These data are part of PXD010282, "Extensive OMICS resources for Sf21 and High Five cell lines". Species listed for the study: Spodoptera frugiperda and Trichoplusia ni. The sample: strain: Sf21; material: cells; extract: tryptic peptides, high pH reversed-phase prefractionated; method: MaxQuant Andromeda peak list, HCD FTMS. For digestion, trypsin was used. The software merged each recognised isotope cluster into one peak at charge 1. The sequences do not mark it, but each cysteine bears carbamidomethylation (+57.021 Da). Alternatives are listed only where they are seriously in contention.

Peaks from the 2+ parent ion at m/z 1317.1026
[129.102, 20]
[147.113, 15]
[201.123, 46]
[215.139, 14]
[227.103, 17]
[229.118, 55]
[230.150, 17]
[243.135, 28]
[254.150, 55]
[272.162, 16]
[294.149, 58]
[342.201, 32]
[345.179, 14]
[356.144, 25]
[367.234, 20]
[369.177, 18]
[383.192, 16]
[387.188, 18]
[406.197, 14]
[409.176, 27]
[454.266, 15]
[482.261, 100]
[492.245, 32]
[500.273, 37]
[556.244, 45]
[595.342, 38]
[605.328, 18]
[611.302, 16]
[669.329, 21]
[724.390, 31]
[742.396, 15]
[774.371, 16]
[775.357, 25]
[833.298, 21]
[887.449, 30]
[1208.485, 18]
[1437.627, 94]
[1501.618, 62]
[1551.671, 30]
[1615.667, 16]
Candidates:
1) DILGTIEYLNPEECTSEIFDM[Oxidation]K 99%
Explained intensity: 85%
Cleavages seen: 11 of 21
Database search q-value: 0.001
Precursor neutral mass: 2632.191 Da
Stretches of unproven order: D1-I2, G4-T5, I6-E7, Y8-L9, P11-E17
Annotated peaks: 129.102 = y1-H2O; 147.113 = y1; 201.123 = a2; 215.139 = int. TI; 227.103 = int. PE; 229.118 = b2; 230.150 = y2-CH4SO; 243.135 = int. IE; 254.150 = int. LGT-H2O; 272.162 = int. LGT; 294.149 = y2; 342.201 = b3; 345.179 = y3-CH4SO; 356.144 = int. PEE; 406.197 = int. IEY; 409.176 = y3; 482.261 = b5-H2O; 492.245 = y4-CH4SO; 500.273 = b5; 556.244 = y4; 595.342 = b6-H2O; 605.328 = y5-CH4SO; 669.329 = y5; 724.390 = b7-H2O; 742.396 = b7; 887.449 = b8-H2O; 1437.627 = y12-CH4SO; 1501.618 = y12; 1551.671 = y13-CH4SO; 1615.667 = y13